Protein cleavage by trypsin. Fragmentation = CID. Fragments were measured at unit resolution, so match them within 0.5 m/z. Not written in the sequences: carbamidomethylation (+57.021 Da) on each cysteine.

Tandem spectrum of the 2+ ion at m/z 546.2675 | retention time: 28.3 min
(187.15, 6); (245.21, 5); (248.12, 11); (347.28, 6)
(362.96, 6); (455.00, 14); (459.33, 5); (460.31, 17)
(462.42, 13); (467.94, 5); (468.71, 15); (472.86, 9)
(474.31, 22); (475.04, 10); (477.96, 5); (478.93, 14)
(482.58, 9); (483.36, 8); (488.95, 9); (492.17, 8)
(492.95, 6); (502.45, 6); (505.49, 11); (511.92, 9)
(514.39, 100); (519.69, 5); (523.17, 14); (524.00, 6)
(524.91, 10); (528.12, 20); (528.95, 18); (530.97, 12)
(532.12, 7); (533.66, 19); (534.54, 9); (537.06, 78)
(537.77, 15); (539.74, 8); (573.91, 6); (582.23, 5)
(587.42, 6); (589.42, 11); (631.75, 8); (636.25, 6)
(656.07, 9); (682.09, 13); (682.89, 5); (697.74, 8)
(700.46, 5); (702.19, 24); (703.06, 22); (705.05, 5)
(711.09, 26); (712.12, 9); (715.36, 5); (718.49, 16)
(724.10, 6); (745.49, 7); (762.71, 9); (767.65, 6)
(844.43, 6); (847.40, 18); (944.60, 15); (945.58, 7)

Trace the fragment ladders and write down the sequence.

The neutral mass calculated from the precursor m/z 546.2675 and charge 2+ is 1090.520 Da.

y ladder, read from the C-terminal end, beginning with water plus a proton (19.018):
y2 248.12: +229.10 = perhaps D + N, or K/Q + T (order unknown)
y3 347.28: +99.16 = V
y4 460.31: +113.03 = L/I
y5 589.42: +129.11 = E
y6 718.49: +129.07 = E
y7 847.40: +128.91 = E
y8 944.60: +97.20 = P
Difference between MH+ and the last y ion: 146.93 = maybe F, or M(+15.99)

Series: b; read from: N-terminus; start: a proton (1.007):
b2 245.21: +244.20 = perhaps D + E, or F + P, or L/I + M, or M(+15.99) + P (order unknown)
b ion 745.49: +500.28 = an unresolved gap
b ion 844.43: +98.94 = V
From the end of the b ladder to the whole peptide (MH+, less water): 229.09 = perhaps D + N, or K/Q + T (order unknown)

Together the steps give [146.93 Da]PEEELV[229.10 Da], with each open stretch written as its mass. L = Leu or Ile.

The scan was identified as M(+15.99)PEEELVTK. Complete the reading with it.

146.93 = M(+15.99) (calculated 147.035)
229.10 = TK (calculated 229.143)
Whole peptide: calculated 1090.522 Da, measured 1090.520.

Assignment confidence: 0.99
Fragment assignments: y(2) (248.12); y(3) (347.28); y(4) (460.31); y(5) (589.42); y(6) (718.49); y(7) (847.40); y(8) (944.60); y(8)++ (472.86); b(2) (245.21); b(6) (745.49); b(7) (844.43); y(6)-H2O (700.46); prec-H2O++ (537.06)